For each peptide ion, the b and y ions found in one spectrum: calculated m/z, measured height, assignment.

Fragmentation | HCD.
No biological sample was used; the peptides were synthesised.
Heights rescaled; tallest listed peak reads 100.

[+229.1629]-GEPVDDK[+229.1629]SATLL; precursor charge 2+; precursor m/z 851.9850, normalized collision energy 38
mz 245.186 abund 2 (y2+)
mz 287.192 abund 22 (b1+)
mz 416.234 abund 100 (b2+)
mz 513.287 abund 9 (b3+)
mz 600.337 abund 12 (b7++)
mz 612.355 abund 11 (b4+)
mz 643.853 abund 20 (b8++)
mz 679.372 abund 32 (b9++)
mz 708.893 abund 3 (y11++)
mz 727.382 abund 42 (b5+)
mz 729.896 abund 39 (b10++)
mz 786.438 abund 19 (b11++)
mz 842.409 abund 39 (b6+)
mz 861.561 abund 29 (y6+)
mz 976.588 abund 17 (y7+)
mz 1091.615 abund 6 (y8+)
mz 1190.683 abund 1 (y9+)
mz 1287.736 abund 15 (y10+)
mz 1416.778 abund 3 (y11+)

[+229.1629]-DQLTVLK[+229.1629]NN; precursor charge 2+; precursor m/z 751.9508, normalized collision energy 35
mz 133.061 abund 2 (y1+)
mz 247.104 abund 2 (y2+)
mz 345.197 abund 100 (b1+)
mz 473.256 abund 62 (b2+)
mz 586.340 abund 42 (b3+)
mz 604.362 abund 34 (y3+)
mz 628.903 abund 51 (b7++)
mz 685.924 abund 45 (b8++)
mz 687.387 abund 48 (b4+)
mz 717.446 abund 32 (y4+)
mz 786.456 abund 45 (b5+)
mz 816.514 abund 14 (y5+)
mz 899.540 abund 28 (b6+)
mz 917.562 abund 22 (y6+)
mz 1030.646 abund 9 (y7+)
mz 1158.704 abund 9 (y8+)

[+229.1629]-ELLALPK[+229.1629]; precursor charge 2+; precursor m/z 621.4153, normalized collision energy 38
mz 359.213 abund 38 (b1+)
mz 376.276 abund 13 (y1+)
mz 472.297 abund 33 (b2+)
mz 473.328 abund 100 (y2+)
mz 585.381 abund 35 (b3+)
mz 586.413 abund 23 (y3+)
mz 656.418 abund 57 (b4+)
mz 657.450 abund 32 (y4+)
mz 769.502 abund 40 (b5+)
mz 770.534 abund 26 (y5+)
mz 883.618 abund 9 (y6+)

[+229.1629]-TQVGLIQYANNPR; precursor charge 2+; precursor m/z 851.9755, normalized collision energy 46
mz 175.119 abund 42 (y1+)
mz 272.172 abund 56 (y2+)
mz 331.218 abund 75 (b1+)
mz 386.215 abund 13 (y3+)
mz 459.276 abund 73 (b2+)
mz 500.258 abund 7 (y4+)
mz 558.345 abund 27 (b3+)
mz 571.295 abund 6 (y5+)
mz 615.366 abund 100 (b4+)
mz 728.450 abund 78 (b5+)
mz 734.358 abund 7 (y6+)
mz 841.534 abund 24 (b6+)
mz 862.417 abund 6 (y7+)
mz 969.593 abund 14 (b7+)
mz 975.501 abund 5 (y8+)
mz 1132.656 abund 1 (b8+)
mz 1145.606 abund 6 (y10+)
mz 1244.675 abund 3 (y11+)

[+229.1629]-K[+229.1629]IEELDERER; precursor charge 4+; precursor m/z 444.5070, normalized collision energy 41
mz 175.119 abund 22 (y1+)
mz 230.635 abund 16 (y3++)
mz 294.218 abund 10 (b1++)
mz 295.156 abund 100 (y4++)
mz 304.162 abund 23 (y2+)
mz 350.760 abund 8 (b2++)
mz 352.670 abund 2 (y5++)
mz 409.212 abund 4 (y6++)
mz 415.281 abund 28 (b3++)
mz 473.733 abund 3 (y7++)
mz 479.802 abund 25 (b4++)
mz 534.303 abund 2 (b9+++)
mz 536.344 abund 5 (b5++)
mz 538.254 abund 2 (y8++)
mz 587.428 abund 2 (b1+)
mz 589.305 abund 2 (y4+)
mz 593.858 abund 22 (b6++)
mz 594.796 abund 2 (y9++)
mz 958.597 abund 2 (b4+)

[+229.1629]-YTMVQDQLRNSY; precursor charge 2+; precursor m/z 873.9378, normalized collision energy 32
mz 393.234 abund 37 (b1+)
mz 494.281 abund 23 (b2+)
mz 625.322 abund 45 (b3+)
mz 652.341 abund 7 (y5+)
mz 682.863 abund 23 (b9++)
mz 724.390 abund 46 (b4+)
mz 739.885 abund 7 (b10++)
mz 780.400 abund 100 (y6+)
mz 783.401 abund 13 (b11++)
mz 852.449 abund 31 (b5+)
mz 895.427 abund 13 (y7+)
mz 967.476 abund 91 (b6+)
mz 1023.485 abund 27 (y8+)
mz 1095.534 abund 26 (b7+)
mz 1122.554 abund 18 (y9+)
mz 1208.618 abund 18 (b8+)
mz 1253.594 abund 30 (y10+)
mz 1354.642 abund 58 (y11+)